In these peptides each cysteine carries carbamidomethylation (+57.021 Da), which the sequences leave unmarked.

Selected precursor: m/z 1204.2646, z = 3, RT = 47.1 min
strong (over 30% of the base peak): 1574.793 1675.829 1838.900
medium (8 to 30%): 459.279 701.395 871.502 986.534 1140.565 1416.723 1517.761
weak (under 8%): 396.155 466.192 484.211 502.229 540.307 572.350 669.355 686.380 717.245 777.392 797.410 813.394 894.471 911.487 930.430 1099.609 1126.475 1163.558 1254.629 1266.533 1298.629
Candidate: QSQSAPLTVEEQIM(ox)TIYTGTN(-nh3)GYLDGLEIGQVR
How sure: 40%
Precursor neutral mass: 3609.772 Da
Explained peaks:
1838.900 → y_17
1574.793 → y_15
1675.829 → y_16
871.502 → y_8
1416.723 → y_13
1517.761 → y_14
986.534 → y_9
701.395 → y_6
484.211 → b_5-H2O
572.350 → y_5
894.471 → b_9-H2O
502.229 → b_5
1099.609 → y_10
1298.629 → b_12
813.394 → b_8
540.307 → internal PLTVE

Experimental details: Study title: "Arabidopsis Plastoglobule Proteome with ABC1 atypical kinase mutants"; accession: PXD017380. Taxon: Arabidopsis thaliana. Recorded for this sample: strain: Col-0; time: 2.5 weeks growth; medium: soil, 16 hour photoperiod. Enzyme used for proteolysis: trypsin. Spectra from Q Exactive.